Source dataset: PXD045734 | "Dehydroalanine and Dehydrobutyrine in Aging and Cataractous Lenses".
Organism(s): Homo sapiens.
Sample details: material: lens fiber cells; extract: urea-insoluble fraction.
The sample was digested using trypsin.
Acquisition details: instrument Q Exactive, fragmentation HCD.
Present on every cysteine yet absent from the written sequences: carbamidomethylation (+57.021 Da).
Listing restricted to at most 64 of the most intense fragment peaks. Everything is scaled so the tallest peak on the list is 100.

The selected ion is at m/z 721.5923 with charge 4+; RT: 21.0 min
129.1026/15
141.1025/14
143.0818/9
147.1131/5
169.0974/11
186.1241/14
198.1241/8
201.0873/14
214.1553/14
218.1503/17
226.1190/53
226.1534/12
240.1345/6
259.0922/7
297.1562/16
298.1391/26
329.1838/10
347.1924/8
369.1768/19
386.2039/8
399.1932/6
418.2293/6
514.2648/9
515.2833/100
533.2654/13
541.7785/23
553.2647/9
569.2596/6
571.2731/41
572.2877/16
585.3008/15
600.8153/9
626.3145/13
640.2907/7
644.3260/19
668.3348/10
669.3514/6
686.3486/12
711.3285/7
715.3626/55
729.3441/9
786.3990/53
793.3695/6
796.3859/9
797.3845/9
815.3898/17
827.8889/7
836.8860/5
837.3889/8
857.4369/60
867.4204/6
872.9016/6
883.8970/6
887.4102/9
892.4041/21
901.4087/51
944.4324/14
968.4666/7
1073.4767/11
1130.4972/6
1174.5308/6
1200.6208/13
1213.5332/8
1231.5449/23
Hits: no peptide assigned
Observed mass: 2882.340 Da